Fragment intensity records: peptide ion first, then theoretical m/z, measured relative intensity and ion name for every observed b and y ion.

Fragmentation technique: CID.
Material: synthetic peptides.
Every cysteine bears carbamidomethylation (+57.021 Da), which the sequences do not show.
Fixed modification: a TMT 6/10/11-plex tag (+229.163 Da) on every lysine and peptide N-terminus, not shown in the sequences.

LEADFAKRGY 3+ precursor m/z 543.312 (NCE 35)
```text
343.254	1 (b1)
472.297	4 (b2)
485.787	100 (y6²⁺)
578.819	6 (y8²⁺)
617.366	4 (b7²⁺)
643.341	2 (y9²⁺)
658.361	40 (b4)
805.429	1 (b5)
```

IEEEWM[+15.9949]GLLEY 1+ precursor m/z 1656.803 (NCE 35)
```text
472.297	2 (b2)
601.339	8 (b3)
730.382	31 (b4)
916.461	29 (b5)
1056.471	16 (y8)
1063.497	23 (b6)
1120.518	17 (b7)
1233.602	62 (b8)
1346.686	64 (b9)
1475.729	100 (b10)
```

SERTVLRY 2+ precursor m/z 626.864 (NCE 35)
```text
317.202	2 (b1)
338.182	2 (y2)
401.735	2 (b5²⁺)
404.245	4 (y6²⁺)
446.245	17 (b2)
451.266	2 (y3)
458.277	6 (b6²⁺)
468.767	1 (y7²⁺)
536.327	100 (b7²⁺)
550.335	6 (y4)
602.346	10 (b3)
651.382	7 (y5)
802.462	2 (b5)
807.484	8 (y6)
915.546	8 (b6)
```

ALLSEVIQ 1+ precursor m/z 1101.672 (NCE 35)
```text
414.291	6 (b2)
527.375	12 (b3)
614.407	9 (b4)
743.450	48 (b5)
842.518	97 (b6)
955.603	100 (b7)
```

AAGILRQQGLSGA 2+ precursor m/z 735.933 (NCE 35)
```text
234.108	2 (y3)
301.207	12 (b1)
372.244	10 (b2)
406.271	8 (b6²⁺)
429.266	14 (b3)
470.301	7 (b7²⁺)
521.804	1 (y10²⁺)
532.273	4 (y6)
534.330	16 (b8²⁺)
542.350	36 (b4)
550.315	3 (y11²⁺)
562.841	23 (b9²⁺)
585.833	3 (y12²⁺)
619.383	57 (b10²⁺)
655.434	36 (b5)
660.331	14 (y7)
662.899	54 (b11²⁺)
691.409	100 (b12²⁺)
811.535	10 (b6)
816.432	15 (y8)
929.516	18 (y9)
939.594	6 (b7)
1042.600	5 (y10)
1067.652	6 (b8)
1099.622	23 (y11)
1124.674	3 (b9)
1170.659	26 (y12)
1237.758	3 (b10)
```

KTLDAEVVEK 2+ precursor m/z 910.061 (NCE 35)
```text
376.276	40 (y1)
505.318	27 (y2)
509.785	2 (y7²⁺)
558.837	7 (b6²⁺)
587.428	25 (b1)
604.387	23 (y3)
608.371	9 (b7²⁺)
616.850	1 (y9²⁺)
657.905	8 (b8²⁺)
688.476	11 (b2)
703.455	30 (y4)
722.427	8 (b9²⁺)
801.560	14 (b3)
832.498	40 (y5)
903.535	58 (y6)
916.587	100 (b4)
987.624	6 (b5)
1018.562	15 (y7)
1116.667	31 (b6)
1131.646	9 (y8)
1215.735	21 (b7)
1232.694	31 (y9)
1314.803	27 (b8)
1443.846	33 (b9)
```

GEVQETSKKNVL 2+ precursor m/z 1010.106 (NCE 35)
```text
416.234	18 (b2)
515.303	13 (b3)
573.884	2 (y6²⁺)
624.408	6 (y7²⁺)
643.361	17 (b4)
659.374	3 (b8²⁺)
688.929	3 (y8²⁺)
702.471	14 (y4)
752.959	7 (y9²⁺)
772.404	26 (b5)
802.493	16 (y10²⁺)
838.003	37 (b9²⁺)
867.014	8 (y11²⁺)
873.452	14 (b6)
895.025	100 (b10²⁺)
944.559	90 (b11²⁺)
960.484	5 (b7)
1059.729	10 (y5)
1146.761	19 (y6)
1247.809	31 (y7)
1317.741	11 (b8)
1376.851	15 (y8)
1504.910	13 (y9)
1603.978	10 (y10)
1733.021	4 (y11)
```

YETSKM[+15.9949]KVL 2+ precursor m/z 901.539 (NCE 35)
```text
393.234	6 (b1)
522.276	15 (b2)
546.864	2 (y5²⁺)
588.428	8 (y3)
590.380	2 (y6²⁺)
607.828	2 (b6²⁺)
623.324	4 (b3)
640.904	14 (y7²⁺)
705.426	6 (y8²⁺)
710.356	3 (b4)
735.464	5 (y4)
786.457	43 (b7²⁺)
835.991	100 (b8²⁺)
1067.614	8 (b5)
1092.722	2 (y5)
1179.754	5 (y6)
1214.649	5 (b6)
1280.801	13 (y7)
1409.844	5 (y8)
```